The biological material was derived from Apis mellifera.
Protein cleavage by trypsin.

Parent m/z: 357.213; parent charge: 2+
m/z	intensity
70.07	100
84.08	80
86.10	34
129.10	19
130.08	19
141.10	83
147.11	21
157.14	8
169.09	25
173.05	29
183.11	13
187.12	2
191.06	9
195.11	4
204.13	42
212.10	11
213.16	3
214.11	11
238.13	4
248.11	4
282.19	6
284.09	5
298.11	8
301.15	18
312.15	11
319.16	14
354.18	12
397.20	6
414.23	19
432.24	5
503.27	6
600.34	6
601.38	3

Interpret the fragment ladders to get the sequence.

A neutral mass of 712.411 Da follows from the precursor at m/z 357.213 with charge 2+.

The y ladder begins at 19.018 (water plus a proton) and is read from the C-terminus:
y2 204.13: +185.11 = perhaps G + K (order unknown)
y3 319.16: +115.03 = D
y4 432.24: +113.08 = L/I
y5 503.27: +71.03 = A
y6 600.34: +97.07 = P
MH+ - last y ion: 113.08 = L/I

From these steps alone: LPALD[gap 185.11]. I and L are not distinguished.

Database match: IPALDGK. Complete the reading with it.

185.11: GK, 185.116 by calculation
The whole peptide comes to 712.412 Da, against 712.411 measured.

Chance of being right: 99%
What each peak is:
imm(P): 70.07
imm(K-NH3): 84.08
imm(L/I): 86.10
y1-H2O: 129.10
y1-NH3: 130.08
y2: 204.13
b3: 282.19
y3-H2O: 301.15
y3: 319.16
int(PALD): 397.20
y4-H2O: 414.23
y4: 432.24
y5: 503.27
y6: 600.34